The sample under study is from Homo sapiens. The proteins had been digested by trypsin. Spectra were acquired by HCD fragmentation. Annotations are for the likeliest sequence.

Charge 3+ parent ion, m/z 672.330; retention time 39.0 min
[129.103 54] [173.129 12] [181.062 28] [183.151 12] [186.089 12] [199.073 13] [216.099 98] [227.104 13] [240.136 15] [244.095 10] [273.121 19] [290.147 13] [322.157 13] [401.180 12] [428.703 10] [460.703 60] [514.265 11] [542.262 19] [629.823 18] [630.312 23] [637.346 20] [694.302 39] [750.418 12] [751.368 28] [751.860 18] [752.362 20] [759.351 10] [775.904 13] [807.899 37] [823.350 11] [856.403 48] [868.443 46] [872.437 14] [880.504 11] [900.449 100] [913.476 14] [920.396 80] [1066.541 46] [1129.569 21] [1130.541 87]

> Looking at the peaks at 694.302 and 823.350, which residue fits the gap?
The separation is 129.048, consistent with glutamate (E) at residue mass 129.043.

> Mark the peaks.
y_2 +M(ox)R at 322.157; y_5 +GWE at 694.302; y_6 +E at 823.350; y_7 +P at 920.396; y_7++ at 460.703; y_9 +PL at 1130.541; y_10++ +K at 629.823; y_12++ +NE at 751.368; y_13++ +L at 807.899; y_15++ +GQ at 900.449; b_2 +SQ at 216.099; b_3 +G at 273.121; b_4 +Q at 401.180; b_5 +L at 514.265; y_6-CH4SO at 759.351; y_7-CH4SO at 856.403; y_7-CH4SO++ at 428.703; y_9-CH4SO at 1066.541; y_13-CH4SO++ at 775.904; y_15-CH4SO++ at 868.443; b_2-NH3 at 199.073; int QG at 186.089; int PE at 227.104; int NE at 244.095

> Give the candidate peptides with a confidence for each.
SQGQLNEKPLPEGWEM(ox)R [firm, 99%]

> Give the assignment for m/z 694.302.
It is y_5 at m/z 694.302: the last 5 residues (GWEMR), charge 1+.

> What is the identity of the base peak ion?
m/z 900.449 is y_15++: the last 15 residues (GQLNEKPLPEGWEMR), charge 2+.

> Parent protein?
E3 ubiquitin-protein ligase Itchy homolog (ITCH, Q96J02), residues 471 to 487.